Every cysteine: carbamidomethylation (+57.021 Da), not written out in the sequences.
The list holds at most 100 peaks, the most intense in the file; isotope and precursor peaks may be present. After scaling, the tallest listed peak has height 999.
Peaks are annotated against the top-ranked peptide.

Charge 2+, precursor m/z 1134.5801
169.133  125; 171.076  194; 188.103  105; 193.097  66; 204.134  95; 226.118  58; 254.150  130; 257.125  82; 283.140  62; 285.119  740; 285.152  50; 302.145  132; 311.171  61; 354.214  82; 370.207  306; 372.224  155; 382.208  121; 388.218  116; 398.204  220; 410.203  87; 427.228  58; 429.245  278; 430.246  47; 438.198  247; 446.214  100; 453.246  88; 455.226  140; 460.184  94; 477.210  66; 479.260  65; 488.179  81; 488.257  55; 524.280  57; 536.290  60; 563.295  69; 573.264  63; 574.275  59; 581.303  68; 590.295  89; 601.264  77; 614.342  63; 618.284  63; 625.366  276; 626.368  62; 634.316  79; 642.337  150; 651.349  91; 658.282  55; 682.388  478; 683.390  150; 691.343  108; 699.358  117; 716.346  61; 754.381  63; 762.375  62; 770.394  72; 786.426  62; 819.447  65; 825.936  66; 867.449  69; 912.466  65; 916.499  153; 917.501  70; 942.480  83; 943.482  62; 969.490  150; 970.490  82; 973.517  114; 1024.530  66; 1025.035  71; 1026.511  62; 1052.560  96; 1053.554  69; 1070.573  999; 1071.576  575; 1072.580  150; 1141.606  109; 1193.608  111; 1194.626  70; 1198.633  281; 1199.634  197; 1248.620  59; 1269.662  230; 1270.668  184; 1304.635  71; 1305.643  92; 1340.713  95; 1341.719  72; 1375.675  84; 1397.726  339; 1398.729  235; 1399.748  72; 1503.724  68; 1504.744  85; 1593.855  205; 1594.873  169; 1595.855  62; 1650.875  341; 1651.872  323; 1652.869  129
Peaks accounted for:
171.076: int P[+15.9949]G
193.097: a2
204.134: y2
226.118: int GAP
254.150: int GPV
257.125: int GAAG
283.140: int GAPG
285.119: int P[+15.9949]GN
311.171: int GPVG
354.214: y4-18
372.224: y4
382.208: int NIGP
398.204: int P[+15.9949]GNI
429.245: y5
430.246: y5 iso1
446.214: int PGPHG
453.246: int PVGAAG
455.226: int P[+15.9949]GNIG
479.260: int PVGPAG
488.179: b5-17
488.257: int PHGPV
590.295: a6
601.264: b6-17
618.284: b6
625.366: y7
626.368: y7 iso1
658.282: b7-17
682.388: y8
683.390: y8 iso1
699.358: y17^2+
819.447: y9
825.936: y20^2+
916.499: y10
917.501: y10 iso1
973.517: y11
1024.530: y24^2+
1025.035: y24^2+ iso1
1070.573: y12
1071.576: y12 iso1
1072.580: y12 iso2
1141.606: y13
1198.633: y14
1199.634: y14 iso1
1269.662: y15
1270.668: y15 iso1
1340.713: y16
1341.719: y16 iso1
1397.726: y17
1398.729: y17 iso1
1593.855: y19
1650.875: y20
1651.872: y20 iso1
1652.869: y20 iso2
Sequences that fit:
  GYP[+15.9949]GNIGPVGAAGAPGPHGPVGPAGK (prob. 0.70)
Observed mass: 2267.146 Da

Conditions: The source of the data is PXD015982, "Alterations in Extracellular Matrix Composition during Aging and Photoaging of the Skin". Source species: Homo sapiens. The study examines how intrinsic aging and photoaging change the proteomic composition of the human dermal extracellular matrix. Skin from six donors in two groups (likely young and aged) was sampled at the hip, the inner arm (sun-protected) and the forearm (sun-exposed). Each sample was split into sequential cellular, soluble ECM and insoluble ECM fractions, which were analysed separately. Conditions of this sample: material: skin, forearm (sun-exposed). Enzyme used for proteolysis: trypsin. Run on LTQ Orbitrap Velos.